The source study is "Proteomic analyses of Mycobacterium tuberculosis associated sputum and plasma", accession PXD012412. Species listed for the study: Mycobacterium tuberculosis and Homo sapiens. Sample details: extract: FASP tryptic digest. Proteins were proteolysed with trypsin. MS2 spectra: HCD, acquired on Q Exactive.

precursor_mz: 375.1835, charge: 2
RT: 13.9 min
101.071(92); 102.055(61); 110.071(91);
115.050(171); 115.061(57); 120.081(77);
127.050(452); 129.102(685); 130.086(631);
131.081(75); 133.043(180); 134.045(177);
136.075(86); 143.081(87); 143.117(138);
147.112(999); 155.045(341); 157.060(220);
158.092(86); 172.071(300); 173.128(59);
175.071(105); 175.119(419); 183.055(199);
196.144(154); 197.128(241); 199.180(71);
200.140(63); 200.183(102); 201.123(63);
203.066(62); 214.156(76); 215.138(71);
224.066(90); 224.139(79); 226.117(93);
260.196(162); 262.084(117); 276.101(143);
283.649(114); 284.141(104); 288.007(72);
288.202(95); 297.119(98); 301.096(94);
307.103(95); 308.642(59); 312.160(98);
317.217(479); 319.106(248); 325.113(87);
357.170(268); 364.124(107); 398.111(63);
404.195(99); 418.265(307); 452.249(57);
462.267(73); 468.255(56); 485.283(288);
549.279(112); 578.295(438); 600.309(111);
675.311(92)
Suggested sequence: GNC(+57.02)TGIK
How sure: almost certain
PTMs: carbamidomethylation on C3 | Explained intensity: 45% | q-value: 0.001 | Measured neutral mass: 748.352 Da | Specificity: one end was not made by the enzyme | Order taken from the database: G1-N2
Labelled peaks:
mz,ion
129.102,y1-18
130.086,y1-17
133.043,C(cam) immonium
147.112,y1
155.045,b2-17
172.071,b2
201.123,y4-17^2
260.196,y2
301.096,int. C(+57.02)TG-18
317.217,y3
319.106,int. C(+57.02)TG
418.265,y4
578.295,y5
675.311,y6-17